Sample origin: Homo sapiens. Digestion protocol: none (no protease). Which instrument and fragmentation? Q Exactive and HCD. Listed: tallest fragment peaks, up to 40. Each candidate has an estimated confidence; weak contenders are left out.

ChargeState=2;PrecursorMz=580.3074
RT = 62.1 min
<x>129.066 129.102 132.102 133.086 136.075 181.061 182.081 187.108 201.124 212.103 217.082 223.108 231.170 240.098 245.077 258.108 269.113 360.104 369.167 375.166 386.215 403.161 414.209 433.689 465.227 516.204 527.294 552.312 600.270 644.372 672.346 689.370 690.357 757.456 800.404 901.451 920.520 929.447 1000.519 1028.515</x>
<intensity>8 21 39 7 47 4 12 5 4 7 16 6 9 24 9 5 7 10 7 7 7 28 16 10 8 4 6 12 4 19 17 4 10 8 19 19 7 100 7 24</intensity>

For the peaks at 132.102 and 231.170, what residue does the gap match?
Delta = 99.068; match: valine (V) (residue mass 99.068).

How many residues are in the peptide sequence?
Length: 9 residues.

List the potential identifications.
[Gln->pyro-Glu]-QQYLRQEVL (0.99)

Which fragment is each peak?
[(132.102, "y1"), (136.075, "imm. Y"), (212.103, "a2"), (231.170, "y2"), (240.098, "b2"), (258.108, "int(QE)"), (375.166, "a3"), (403.161, "b3"), (414.209, "int(RQE)"), (465.227, "b7++"), (527.294, "int(LRQE)"), (644.372, "y5"), (672.346, "b5"), (757.456, "y6"), (800.404, "b6"), (901.451, "a7"), (920.520, "y7"), (929.447, "b7"), (1000.519, "a8"), (1028.515, "b8")]

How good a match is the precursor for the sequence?
With a calculated m/z of 580.3089, the error comes to -2.7 ppm.

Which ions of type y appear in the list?
y1, y2, y5, y6 and y7.

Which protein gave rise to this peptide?
Synaptosomal-associated protein 29 (SNAP29, O95721), residues 42 to 50.

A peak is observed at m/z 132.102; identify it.
m/z: 132.102 | Ion: y1 | Description: the last residue (L), charge 1+